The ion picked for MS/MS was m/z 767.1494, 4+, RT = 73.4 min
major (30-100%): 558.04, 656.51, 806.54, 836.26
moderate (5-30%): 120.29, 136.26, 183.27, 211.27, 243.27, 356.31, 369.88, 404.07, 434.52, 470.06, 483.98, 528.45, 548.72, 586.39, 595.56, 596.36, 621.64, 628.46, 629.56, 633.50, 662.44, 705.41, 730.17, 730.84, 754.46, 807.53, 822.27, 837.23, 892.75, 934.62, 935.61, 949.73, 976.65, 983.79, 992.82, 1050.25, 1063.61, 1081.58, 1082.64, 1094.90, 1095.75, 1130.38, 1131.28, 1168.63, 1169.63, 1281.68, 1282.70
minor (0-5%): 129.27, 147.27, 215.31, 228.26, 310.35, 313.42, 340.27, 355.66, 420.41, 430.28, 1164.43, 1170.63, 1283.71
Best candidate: RGEGKPLEVFQ[Deamidated]YEHILSFGAPLANTYK 70%
Neutral mass: 3064.568 Da
What each peak is: 147.27 (y1); 310.35 (y2); 806.54 (y7); 404.07 (y7^2+); 934.62 (y9); 1081.58 (y10); 1168.63 (y11); 1281.68 (y12); 528.45 (b5); 313.42 (b6^2+); 369.88 (b7^2+); 434.52 (b8^2+); 483.98 (b9^2+); 836.26 (b14^2+); 892.75 (b15^2+); 633.50 (b16^3+); 662.44 (b17^3+); 1094.90 (b19^2+); 730.84 (b19^3+); 1130.38 (b20^2+); 1063.61 (y10-H2O); 822.27 (y15-H2O^2+); 656.51 (b17-H2O^3+); 120.29 (imm. F); 136.26 (imm. Y); 807.53 (y7 iso1); 935.61 (y9 iso1); 1082.64 (y10 iso1); 1169.63 (y11 iso1); 1282.70 (y12 iso1)

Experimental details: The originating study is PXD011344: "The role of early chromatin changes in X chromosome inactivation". The sample is from Mus musculus. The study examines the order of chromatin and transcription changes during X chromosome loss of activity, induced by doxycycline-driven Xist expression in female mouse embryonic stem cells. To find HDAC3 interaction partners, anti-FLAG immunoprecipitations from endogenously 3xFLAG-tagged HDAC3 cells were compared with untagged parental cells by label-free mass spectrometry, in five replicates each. Peptides were produced with trypsin as the protease. How were the spectra acquired? On Orbitrap Fusion, using HCD. MS2 resolution: low (0.5 m/z tolerance).